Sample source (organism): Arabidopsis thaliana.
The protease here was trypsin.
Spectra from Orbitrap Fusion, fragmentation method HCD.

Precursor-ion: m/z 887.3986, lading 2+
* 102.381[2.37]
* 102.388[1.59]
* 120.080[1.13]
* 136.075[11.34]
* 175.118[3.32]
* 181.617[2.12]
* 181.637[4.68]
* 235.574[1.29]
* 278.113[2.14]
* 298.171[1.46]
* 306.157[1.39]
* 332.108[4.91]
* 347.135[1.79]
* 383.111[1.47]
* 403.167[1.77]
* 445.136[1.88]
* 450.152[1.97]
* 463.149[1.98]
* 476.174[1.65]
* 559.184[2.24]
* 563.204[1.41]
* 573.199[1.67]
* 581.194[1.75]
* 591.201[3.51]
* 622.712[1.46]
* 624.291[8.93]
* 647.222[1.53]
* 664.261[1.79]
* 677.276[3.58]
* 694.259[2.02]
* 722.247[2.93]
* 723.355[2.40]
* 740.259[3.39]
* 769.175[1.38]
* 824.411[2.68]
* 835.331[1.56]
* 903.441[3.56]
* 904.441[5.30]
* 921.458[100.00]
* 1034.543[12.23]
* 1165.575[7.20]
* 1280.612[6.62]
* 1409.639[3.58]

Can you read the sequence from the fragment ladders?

Precursor (2+) at m/z 887.3986: neutral mass 1772.783 Da.

y ladder, starting at 19.018 for water plus a proton, read from the C-terminus:
y1 175.118: +156.100 = R
y2 306.157: +131.039 = M
y? 624.291: +318.134 = residues not identified by this step
y? 723.355: +99.064 = V
y? 824.411: +101.056 = T
y? 921.458: +97.047 = P
y? 1034.543: +113.085 = L/I
y? 1165.575: +131.032 = M
y? 1280.612: +115.037 = D
y? 1409.639: +129.027 = E
MH+ minus the last y ion: 364.15 = residues not identified by this step

b ladder as read from the N-terminus, with a proton (1.007) as the base:
b? 278.113: +277.106 = tentatively N + Y, order unknown
b? 740.259: +462.146 = residues not identified by this step

Joining the ladders at b 278.113 and y 1409.639: 87.05 = S

Reading, N- to C-terminus: [277.106 Da]SEDMLPTV[318.134 Da]MR (unresolved stretches are given as masses). L = Leu or Ile.

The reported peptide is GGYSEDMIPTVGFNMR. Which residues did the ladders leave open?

- GGY: calculated 277.106, observed 277.106
- GFN: calculated 318.133, observed 318.134
Calculated mass 1772.786 Da; observed 1772.783 Da.

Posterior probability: 99%
Fragment annotation: [(175.118, "y1"), (306.157, "y2"), (624.291, "y5"), (723.355, "y6"), (824.411, "y7"), (921.458, "y8"), (1034.543, "y9"), (1165.575, "y10"), (1280.612, "y11"), (1409.639, "y12"), (278.113, "b3"), (740.259, "b7"), (903.441, "y8-H2O"), (904.441, "y8-NH3"), (347.135, "b4-H2O"), (476.174, "b5-H2O"), (591.201, "b6-H2O"), (722.247, "b7-H2O"), (835.331, "b8-H2O"), (332.108, "int SED"), (463.149, "int SEDM"), (120.080, "Imm-F"), (136.075, "Imm-Y")]